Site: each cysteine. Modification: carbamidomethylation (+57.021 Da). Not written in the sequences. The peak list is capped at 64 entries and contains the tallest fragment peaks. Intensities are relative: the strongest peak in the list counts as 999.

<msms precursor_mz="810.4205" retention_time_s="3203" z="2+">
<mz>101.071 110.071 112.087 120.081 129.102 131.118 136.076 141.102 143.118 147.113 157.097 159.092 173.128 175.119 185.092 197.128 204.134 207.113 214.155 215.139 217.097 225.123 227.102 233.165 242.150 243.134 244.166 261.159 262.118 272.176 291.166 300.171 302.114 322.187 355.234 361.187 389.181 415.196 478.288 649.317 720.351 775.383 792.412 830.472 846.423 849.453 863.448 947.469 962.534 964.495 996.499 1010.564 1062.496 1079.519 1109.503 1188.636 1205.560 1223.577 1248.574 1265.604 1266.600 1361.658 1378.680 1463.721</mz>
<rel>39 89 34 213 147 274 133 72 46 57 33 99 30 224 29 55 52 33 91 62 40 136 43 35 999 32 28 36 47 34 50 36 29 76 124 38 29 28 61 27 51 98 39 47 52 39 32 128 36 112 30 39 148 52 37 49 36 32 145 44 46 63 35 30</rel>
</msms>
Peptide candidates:
  LQIWDTAGQERFR (60%)
  LQLWDTAGQERFR (25%)
  IQLWDTAGQERFR (10%)
Mass alone cannot separate the I and L versions.
Neutral mass: 1618.826 Da
Peak labels (best match):
| m/z | ion |
|---|---|
| 175.119 | y1 |
| 322.187 | y2 |
| 478.288 | y3 |
| 792.412 | y6 |
| 863.448 | y7 |
| 964.495 | y8 |
| 1079.519 | y9 |
| 1265.604 | y10 |
| 1378.680 | y11 |
| 242.150 | b2 |
| 355.234 | b3 |
| 775.383 | y6-NH3 |
| 846.423 | y7-NH3 |
| 947.469 | y8-NH3 |
| 1062.496 | y9-NH3 |
| 1248.574 | y10-NH3 |
| 1361.658 | y11-NH3 |
| 225.123 | b2-NH3 |
| 214.155 | a2 |
| 272.176 | internal IW-CO |
| 300.171 | internal IW |
| 302.114 | internal WD |
| 415.196 | internal IWD |
| 101.071 | Q immonium |
| 112.087 | R-NH3 immonium |
| 120.081 | F immonium |
| 159.092 | W immonium |
| 1266.600 | y10 isotope |

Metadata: The biological source of the sample is Homo sapiens. The enzyme used for digestion was trypsin. Fragmented using HCD.